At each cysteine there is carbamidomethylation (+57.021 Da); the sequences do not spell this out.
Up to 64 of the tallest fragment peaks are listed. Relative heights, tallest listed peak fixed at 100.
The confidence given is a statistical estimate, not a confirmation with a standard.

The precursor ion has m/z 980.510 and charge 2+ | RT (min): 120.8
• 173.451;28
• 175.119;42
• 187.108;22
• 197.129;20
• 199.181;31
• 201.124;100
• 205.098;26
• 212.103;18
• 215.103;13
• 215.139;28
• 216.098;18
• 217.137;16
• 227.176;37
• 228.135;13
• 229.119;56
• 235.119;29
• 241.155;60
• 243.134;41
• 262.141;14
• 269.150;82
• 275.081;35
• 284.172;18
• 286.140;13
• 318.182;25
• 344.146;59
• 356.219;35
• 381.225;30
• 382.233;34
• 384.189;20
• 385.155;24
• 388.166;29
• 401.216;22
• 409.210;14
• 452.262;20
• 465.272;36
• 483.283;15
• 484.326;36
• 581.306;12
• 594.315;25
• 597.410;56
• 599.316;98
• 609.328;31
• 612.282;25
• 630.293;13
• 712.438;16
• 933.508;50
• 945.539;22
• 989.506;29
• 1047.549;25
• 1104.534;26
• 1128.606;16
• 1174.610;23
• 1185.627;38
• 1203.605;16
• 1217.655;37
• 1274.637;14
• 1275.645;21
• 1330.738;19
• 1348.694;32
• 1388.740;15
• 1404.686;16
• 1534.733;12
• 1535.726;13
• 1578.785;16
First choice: ELCNLLGINPNLSLFDK, probability 0.90
Modifications: only the fixed ones
Molecular formula: C87H142N22O27S
Bond coverage: 8 of 16
Protein: Capsule polysaccharide biosynthesis protein (HMPREF0397_1949, D5RFG4)
Order not shown by the fragments: E1-L2, C3-L5, G7-I8, P10-L12, S13-L14, D16-K17
Explained peaks: 262.141 (y2) | 409.210 (y3) | 609.328 (y5) | 933.508 (y8) | 1047.549 (y9) | 1217.655 (y11) | 1330.738 (y12) | 243.134 (b2) | 630.293 (b5) | 385.155 (b3-H2O) | 612.282 (b5-H2O) | 215.139 (a2)

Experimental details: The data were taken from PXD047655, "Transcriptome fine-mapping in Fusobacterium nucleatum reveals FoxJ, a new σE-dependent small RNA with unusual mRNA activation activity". The sample derives from Fusobacterium nucleatum subsp. nucleatum ATCC 23726. The sample: strain: ATCC 23726; material: cells; genome: NZ_CP028109.1. Cleavage enzyme: trypsin. The spectra come from Orbitrap Fusion, and fragmentation was by HCD.